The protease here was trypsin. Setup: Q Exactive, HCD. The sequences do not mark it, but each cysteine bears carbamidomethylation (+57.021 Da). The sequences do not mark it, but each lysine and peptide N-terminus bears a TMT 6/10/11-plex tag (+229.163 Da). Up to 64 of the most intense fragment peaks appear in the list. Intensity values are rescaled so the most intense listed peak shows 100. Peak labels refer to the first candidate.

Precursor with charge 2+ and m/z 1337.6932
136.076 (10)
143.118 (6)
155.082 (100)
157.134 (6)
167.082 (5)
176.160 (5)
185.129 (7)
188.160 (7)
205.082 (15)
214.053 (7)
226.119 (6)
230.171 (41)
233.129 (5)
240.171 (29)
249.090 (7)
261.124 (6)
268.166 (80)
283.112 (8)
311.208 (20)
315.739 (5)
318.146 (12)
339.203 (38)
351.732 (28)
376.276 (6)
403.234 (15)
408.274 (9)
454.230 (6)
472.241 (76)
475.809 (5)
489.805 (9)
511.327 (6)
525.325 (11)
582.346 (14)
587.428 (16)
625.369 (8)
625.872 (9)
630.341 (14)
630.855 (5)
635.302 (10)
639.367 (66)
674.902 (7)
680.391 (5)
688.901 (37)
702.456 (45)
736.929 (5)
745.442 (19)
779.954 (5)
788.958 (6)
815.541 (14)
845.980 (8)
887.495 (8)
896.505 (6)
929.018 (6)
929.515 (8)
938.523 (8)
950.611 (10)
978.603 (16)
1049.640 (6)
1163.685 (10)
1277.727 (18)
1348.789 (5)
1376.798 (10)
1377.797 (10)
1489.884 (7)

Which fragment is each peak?
imm. Y: 136.076
y2+: 205.082
tag ion: 230.171
int. PGI: 268.166
int. YPG: 318.146
int. PGIA: 339.203
y5-H2O+: 454.230
y5+: 472.241
b1+: 587.428
y6+: 635.302
b2+: 702.456
b10-H2O++: 779.954
b10++: 788.958
b3+: 815.541
b12++: 845.980
b13-H2O++: 887.495
b13++: 896.505
b14-NH3++: 938.523
a4+: 950.611
b4+: 978.603
b5+: 1049.640
b6+: 1163.685
b7+: 1277.727
b8+: 1376.798
b8+ isotope: 1377.797
b9+: 1489.884

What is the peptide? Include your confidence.
KDLYANNVLSGGTTM[Oxidation]YPGIAD [99%]

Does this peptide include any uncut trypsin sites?
Yes, 1; the enzyme did not cut after K1.